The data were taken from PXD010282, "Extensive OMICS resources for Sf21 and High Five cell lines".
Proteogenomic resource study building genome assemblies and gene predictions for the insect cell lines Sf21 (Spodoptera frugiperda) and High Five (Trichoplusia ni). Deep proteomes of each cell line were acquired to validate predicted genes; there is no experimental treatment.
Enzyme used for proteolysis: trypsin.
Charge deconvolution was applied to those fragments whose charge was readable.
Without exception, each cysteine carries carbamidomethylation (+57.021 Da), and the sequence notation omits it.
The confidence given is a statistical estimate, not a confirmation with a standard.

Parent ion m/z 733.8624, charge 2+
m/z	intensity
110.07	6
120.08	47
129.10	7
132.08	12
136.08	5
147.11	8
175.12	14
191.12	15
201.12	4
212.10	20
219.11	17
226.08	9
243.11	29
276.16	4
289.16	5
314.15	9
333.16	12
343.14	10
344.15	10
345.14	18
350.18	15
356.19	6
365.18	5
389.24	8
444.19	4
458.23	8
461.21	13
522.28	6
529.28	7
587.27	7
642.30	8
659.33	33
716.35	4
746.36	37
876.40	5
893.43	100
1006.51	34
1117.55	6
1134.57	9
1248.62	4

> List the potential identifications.
FANQIFSPSWNR
Posterior probability: 0.99

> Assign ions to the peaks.
175.12: y(1)+ +R, 289.16: y(2)+ +N, 659.33: y(5)+ +PSW, 746.36: y(6)+ +S, 893.43: y(7)+ +F, 1006.51: y(8)+ +I, 1134.57: y(9)+ +Q, 1248.62: y(10)+ +N, 219.11: b(2)+ +FA, 333.16: b(3)+ +N, 461.21: b(4)+ +Q, 642.30: y(5)-NH3+, 876.40: y(7)-NH3+, 1117.55: y(9)-NH3+, 444.19: b(4)-NH3+, 191.12: a(2)+, 243.11: NQ internal, 314.15: ANQ internal, 356.19: NQI internal, 120.08: F immonium

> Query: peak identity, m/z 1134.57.
Peak at m/z 1134.57, assigned y(9)+: the last 9 residues (QIFSPSWNR), charge 1+.

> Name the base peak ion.
That peak, m/z 893.43, is y(7)+: the last 7 residues (FSPSWNR), charge 1+.

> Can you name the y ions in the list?
y1, y2, y5, y6, y7, y8, y9 and y10.

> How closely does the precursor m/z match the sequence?
Compared with the calculated m/z (733.8624), the error amounts to 0.0 ppm.